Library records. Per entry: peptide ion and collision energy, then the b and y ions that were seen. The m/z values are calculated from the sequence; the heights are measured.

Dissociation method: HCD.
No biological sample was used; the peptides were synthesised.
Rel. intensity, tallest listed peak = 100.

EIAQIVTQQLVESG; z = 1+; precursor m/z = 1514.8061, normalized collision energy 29
(1011.547 100) [b9], (1124.631 97) [b10], (555.314 82) [b5], (654.382 71) [b6], (883.488 57) [b8], (442.230 49) [b4], (755.430 33) [b7], (1223.699 22) [b11]
(243.134 16) [b2]

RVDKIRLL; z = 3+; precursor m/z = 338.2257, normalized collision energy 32
(514.371 100) [y4], (401.287 97) [y3], (371.204 87) [b3], (256.177 33) [b2], (499.299 28) [b4], (384.746 21) [b6^2], (642.466 9) [y5], (132.102 8) [y1]
(245.186 5) [y2], (306.695 5) [b5^2], (612.383 3) [b5], (441.288 2) [b7^2], (757.493 2) [y6], (856.561 1) [y7]

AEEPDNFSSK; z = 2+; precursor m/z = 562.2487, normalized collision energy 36
(201.087 100) [b2], (794.368 88) [y7], (321.177 29) [y3], (582.288 26) [y5], (397.688 23) [y7^2], (697.315 23) [y6], (468.245 19) [y4], (234.145 14) [y2]
(923.411 12) [y8], (147.113 7) [y1], (330.130 4) [b3]

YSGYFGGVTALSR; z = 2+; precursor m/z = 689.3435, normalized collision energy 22
(760.431 100) [y8], (907.500 82) [y9], (547.320 35) [y5], (471.187 34) [b4], (251.103 30) [b2], (618.256 27) [b5], (703.410 26) [y7], (308.124 24) [b3]
(1127.584 22) [y11], (262.151 14) [y2], (564.296 14) [y11^2], (607.812 13) [y12^2], (446.272 12) [y4], (375.235 10) [y3], (646.388 9) [y6], (454.253 8) [y9^2]
(831.367 8) [b8], (675.277 7) [b6], (1070.563 7) [y10], (175.119 6) [y1], (1214.616 6) [y12], (535.785 4) [y10^2], (732.299 3) [b7], (1116.536 3) [b11]
(932.415 2) [b9], (1003.452 2) [b10], (1203.568 1) [b12]

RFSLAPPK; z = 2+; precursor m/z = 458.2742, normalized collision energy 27
(575.330 100) [b5], (341.218 43) [y3], (244.166 14) [y2], (336.695 7) [b6^2], (504.293 7) [b4], (672.383 7) [b6], (288.169 4) [b5^2], (147.113 2) [y1]
(412.255 2) [y4]